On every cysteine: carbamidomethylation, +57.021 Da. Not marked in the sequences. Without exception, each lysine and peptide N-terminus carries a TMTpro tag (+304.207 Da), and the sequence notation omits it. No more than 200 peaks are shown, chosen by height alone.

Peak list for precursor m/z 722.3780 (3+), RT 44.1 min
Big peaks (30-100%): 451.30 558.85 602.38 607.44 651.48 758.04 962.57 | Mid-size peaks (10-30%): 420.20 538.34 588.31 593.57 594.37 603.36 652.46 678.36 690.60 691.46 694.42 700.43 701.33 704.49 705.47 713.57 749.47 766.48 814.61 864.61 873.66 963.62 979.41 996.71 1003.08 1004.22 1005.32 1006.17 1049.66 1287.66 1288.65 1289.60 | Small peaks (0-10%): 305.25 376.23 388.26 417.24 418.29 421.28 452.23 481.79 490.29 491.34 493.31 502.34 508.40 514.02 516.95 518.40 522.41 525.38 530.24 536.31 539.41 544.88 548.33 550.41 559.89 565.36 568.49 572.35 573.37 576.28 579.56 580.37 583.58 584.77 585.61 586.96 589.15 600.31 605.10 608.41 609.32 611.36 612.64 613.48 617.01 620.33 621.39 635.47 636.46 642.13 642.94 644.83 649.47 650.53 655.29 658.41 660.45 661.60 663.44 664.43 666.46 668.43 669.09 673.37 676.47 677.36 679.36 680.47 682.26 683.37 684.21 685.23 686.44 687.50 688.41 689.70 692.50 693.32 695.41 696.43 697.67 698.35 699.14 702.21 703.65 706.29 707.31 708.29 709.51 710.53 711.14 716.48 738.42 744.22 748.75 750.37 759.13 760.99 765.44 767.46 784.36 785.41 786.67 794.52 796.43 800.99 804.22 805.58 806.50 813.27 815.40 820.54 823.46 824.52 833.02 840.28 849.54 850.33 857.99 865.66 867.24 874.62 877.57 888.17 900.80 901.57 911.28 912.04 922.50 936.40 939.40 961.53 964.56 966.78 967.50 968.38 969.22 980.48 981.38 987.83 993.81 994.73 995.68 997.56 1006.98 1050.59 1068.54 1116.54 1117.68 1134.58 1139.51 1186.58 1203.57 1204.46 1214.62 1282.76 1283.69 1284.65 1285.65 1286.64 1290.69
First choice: N(+0.98)GVNCEHSPVDLSK [probable]
Matched intensity: 35%
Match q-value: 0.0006
Protein: Electroneutral sodium bicarbonate exchanger 1 (SLC4A8, Q2Y0W8)
Protein's organism: Homo sapiens
Marked peaks: 451.30 y1, 538.34 y2, 651.48 y3, 766.48 y4, 962.57 y6, 1049.66 y7, 873.66 y13++, 420.20 b1, 576.28 b3, 979.41 b6, 1116.54 b7, 558.85 b7++, 1203.57 b8, 602.38 b8++, 700.43 b10++, 758.04 b11++, 814.61 b12++, 864.61 y13-H2O++, 749.47 y4-NH3 or b11-NH3++, 421.28 b1 iso1, 452.23 y1 iso1, 539.41 y2 iso1, 652.46 y3 iso1, 767.46 y4 iso1, 963.62 y6 iso1, 980.48 b6 iso1, 1050.59 y7 iso1, 1117.68 b7 iso1, 1204.46 b8 iso1

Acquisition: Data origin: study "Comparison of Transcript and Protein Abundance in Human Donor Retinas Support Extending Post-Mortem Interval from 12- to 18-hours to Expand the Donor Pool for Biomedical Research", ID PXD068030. organism=Homo sapiens. Recorded for this sample: material: retina (macular punch inferior to fovea); mixed in multiplex: post-mortem interval 12 h and 18 h, 7 donors; fraction: high pH fraction 21% acetonitrile. The sample was digested using trypsin. Instrument: Orbitrap Eclipse; fragmentation: CID. Fragments were measured at unit resolution, so match them within 0.5 m/z.